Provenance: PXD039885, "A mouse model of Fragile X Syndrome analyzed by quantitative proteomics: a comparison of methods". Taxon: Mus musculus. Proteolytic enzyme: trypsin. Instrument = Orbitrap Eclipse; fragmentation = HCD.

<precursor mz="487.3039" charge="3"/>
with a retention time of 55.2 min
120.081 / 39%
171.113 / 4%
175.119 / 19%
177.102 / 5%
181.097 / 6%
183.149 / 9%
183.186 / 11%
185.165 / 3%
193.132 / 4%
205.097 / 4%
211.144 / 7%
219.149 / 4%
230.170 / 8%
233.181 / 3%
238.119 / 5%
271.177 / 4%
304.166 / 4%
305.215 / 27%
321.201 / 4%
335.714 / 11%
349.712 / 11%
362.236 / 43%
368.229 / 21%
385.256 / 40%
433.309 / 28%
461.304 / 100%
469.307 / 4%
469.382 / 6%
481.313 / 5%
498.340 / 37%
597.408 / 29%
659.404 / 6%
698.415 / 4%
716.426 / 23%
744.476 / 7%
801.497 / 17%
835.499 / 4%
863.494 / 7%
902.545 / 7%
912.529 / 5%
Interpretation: (tmtpro)-GVPTGFVLPIR
Probability: 0.99
Formula: C63[13C]7H115N15[15N]2O16; Error: +1.1 ppm; Backbone bonds with an ion: 9 of 10; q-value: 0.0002; Protein match: C-1-tetrahydrofolate synthase, cytoplasmic (Mthfd1, Q922D8); Organism: Mus musculus; Precursor neutral mass: 1458.890 Da; Stretches of unproven order: P9-I10
Peak labels: 175.119 -> y1; 385.256 -> y3; 193.132 -> y3++; 498.340 -> y4; 597.408 -> y5; 744.476 -> y6; 801.497 -> y7; 902.545 -> y8; 362.236 -> b1; 461.304 -> b2; 659.404 -> b4; 716.426 -> b5; 863.494 -> b6; 271.177 -> y2-NH3; 368.229 -> y3-NH3; 481.313 -> y4-NH3; 698.415 -> b5-H2O; 433.309 -> a2; 835.499 -> a6; 177.102 -> int(GF-CO); 183.149 -> int(LP-CO); 205.097 -> int(GF); 211.144 -> int(LP); 304.166 -> int(GFV); 120.081 -> F immonium; 305.215 -> tag ion